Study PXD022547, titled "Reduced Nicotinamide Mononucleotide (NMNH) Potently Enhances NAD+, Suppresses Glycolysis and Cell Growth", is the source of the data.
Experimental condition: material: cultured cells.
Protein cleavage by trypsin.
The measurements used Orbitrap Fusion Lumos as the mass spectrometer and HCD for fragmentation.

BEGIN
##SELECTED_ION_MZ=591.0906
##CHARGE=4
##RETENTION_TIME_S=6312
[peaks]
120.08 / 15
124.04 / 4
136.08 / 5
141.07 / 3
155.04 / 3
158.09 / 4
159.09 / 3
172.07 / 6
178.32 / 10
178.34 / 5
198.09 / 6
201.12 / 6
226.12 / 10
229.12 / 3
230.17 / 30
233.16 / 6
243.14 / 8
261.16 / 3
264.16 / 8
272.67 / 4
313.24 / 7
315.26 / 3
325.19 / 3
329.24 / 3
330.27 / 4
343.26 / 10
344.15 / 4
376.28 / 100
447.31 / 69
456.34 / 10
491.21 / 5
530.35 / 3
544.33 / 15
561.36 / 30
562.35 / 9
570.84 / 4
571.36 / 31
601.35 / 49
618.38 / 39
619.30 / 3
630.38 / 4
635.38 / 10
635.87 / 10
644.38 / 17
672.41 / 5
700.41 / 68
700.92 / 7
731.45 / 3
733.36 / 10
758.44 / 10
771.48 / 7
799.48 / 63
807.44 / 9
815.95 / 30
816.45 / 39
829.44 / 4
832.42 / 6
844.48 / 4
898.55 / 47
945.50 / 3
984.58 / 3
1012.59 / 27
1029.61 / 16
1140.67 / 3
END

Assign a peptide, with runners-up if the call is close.
IIDEVVNK[+229.1629]FLDDLGNAK[+229.1629] 0.99

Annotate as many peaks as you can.
y1 = 376.28 | y2 = 447.31 | y4-17 = 601.35 | y4 = 618.38 | b12(2+)+i = 816.45 | whole tag = 230.17 | b12(2+) = 815.95 | y3 = 561.36 | b9(2+) = 644.38 | y3-17 = 544.33 | immonium F = 120.08 | b11(2+) = 758.44 | b9-18(2+)+i = 635.87 | b9-18(2+) = 635.38 | b12-17(2+) = 807.44 | b10(2+) = 700.92 | GN internal = 172.07 | FL-28 internal = 233.16 | ID-28 internal = 201.12 | FLDD internal = 491.21 | DEV internal = 344.15 | b8(2+) = 570.84 | y3-17(2+) = 272.67 | FL internal = 261.16 | ID internal = 229.12 | b8 = 1140.67